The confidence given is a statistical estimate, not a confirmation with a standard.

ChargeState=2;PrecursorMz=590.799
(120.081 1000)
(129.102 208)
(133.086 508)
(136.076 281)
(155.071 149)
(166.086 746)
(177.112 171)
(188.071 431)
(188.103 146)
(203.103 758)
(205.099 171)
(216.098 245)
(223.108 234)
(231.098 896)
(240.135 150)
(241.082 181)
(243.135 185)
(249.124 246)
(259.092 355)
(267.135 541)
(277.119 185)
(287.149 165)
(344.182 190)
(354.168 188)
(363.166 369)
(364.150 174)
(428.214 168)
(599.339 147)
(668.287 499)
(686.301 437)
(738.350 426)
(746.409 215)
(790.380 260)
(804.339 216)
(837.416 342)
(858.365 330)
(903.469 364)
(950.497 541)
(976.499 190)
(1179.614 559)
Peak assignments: [(205.099, "y1 +W"), (738.350, "y5"), (837.416, "y6 +V"), (950.497, "y7 +L"), (231.098, "b2 +TE"), (344.182, "b3 +L"), (976.499, "b8"), (203.103, "a2"), (120.081, "imm(F)")]
Match: TELVEKEFW, very strong
Mods: none | Calculated mass: 1179.5812 Da | Bond coverage: 4 of 8 | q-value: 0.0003 | Neutral mass: 1179.583 Da

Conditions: The sample is from Homo sapiens. Recorded for this sample: material: primary tumor tissue (sigmoid colon); clinical group: colon adenocarcinoma; extract: HLA class I peptides (W6/32 immunoprecipitation). The workflow contained no protease digestion step. The data come from Orbitrap Ascend.